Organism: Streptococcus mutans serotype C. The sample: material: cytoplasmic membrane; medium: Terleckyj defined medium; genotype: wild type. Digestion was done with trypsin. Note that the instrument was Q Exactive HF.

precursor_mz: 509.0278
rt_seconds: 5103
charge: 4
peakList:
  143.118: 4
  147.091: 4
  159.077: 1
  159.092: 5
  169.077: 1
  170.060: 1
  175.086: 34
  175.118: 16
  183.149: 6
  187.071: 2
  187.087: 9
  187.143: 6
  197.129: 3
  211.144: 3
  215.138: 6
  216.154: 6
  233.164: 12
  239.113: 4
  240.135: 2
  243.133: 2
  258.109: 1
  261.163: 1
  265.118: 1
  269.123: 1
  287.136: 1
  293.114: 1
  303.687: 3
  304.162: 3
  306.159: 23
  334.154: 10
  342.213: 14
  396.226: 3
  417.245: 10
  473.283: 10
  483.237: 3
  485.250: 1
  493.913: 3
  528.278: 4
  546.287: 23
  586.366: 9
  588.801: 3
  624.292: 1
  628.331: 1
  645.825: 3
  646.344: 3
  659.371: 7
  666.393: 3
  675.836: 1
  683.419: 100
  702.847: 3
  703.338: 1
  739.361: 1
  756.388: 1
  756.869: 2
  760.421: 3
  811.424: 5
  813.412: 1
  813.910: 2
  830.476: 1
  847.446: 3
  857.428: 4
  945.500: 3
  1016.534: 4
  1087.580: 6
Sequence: FIQKELADAAVSTIEIER (prob. 99%)
Elemental formula: C90H149N23O30
Calculated monoisotopic mass: 2032.0841 Da
Intensity explained: 24%
Cleavages seen: 12 of 17
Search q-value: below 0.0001
Residues whose order the peaks leave open: F1-I2, Q3-A7
Ion assignments:
175.118 → y1
233.164 → a2
258.109 → internal-ADA
261.163 → b2
287.136 → y2-NH3
304.162 → y2
417.245 → y3
528.278 → y4-H2O
546.287 → y4
628.331 → b12-H2O²⁺
659.371 → y5
760.421 → y6
830.476 → b7
847.446 → y7
945.500 → b8
1016.534 → b9
1087.580 → b10